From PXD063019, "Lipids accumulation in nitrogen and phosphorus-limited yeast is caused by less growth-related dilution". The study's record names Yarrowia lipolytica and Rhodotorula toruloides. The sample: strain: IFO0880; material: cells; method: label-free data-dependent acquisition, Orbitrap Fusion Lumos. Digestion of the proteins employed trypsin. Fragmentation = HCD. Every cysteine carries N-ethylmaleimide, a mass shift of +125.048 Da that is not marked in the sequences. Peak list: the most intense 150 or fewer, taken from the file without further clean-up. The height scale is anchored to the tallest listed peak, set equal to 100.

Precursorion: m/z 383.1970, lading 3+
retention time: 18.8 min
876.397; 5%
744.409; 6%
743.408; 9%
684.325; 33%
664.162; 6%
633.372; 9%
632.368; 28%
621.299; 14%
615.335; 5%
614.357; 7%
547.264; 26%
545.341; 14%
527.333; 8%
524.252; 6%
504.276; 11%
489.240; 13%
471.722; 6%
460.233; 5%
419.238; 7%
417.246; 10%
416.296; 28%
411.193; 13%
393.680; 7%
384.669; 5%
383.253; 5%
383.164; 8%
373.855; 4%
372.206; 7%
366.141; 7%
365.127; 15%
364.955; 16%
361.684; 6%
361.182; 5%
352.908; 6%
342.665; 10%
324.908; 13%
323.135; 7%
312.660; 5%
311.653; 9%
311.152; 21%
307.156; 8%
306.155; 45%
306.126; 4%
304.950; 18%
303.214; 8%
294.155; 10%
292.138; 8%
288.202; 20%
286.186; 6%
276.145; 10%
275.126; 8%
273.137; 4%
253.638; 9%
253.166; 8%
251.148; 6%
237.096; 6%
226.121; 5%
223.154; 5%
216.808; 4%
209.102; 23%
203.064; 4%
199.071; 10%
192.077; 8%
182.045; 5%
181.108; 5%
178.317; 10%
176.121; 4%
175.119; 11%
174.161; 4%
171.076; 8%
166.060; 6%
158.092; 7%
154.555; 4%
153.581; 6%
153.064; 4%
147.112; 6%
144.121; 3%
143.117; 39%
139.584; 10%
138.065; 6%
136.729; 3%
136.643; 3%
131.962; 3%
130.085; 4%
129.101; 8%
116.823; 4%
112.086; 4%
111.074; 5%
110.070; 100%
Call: GIGVHHSGMPR 99%
Explained intensity: 30%
Bonds covered: 6 of 10
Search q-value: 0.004
Stretches of unproven order: G1-I2, G3-V4, G8-P10
Peak identities: 110.070 (immonium H); 143.117 (a2); 684.325 (y6); 547.264 (y5); 411.193 (y7++); 489.240 (y9++); 175.119 (y1); 342.665 (y6++); 294.155 (int. GVH); 158.092 (y1-NH3); 111.074 (immonium H isotope); 460.233 (y4); 112.086 (immonium R-NH3); 144.121 (a2 isotope)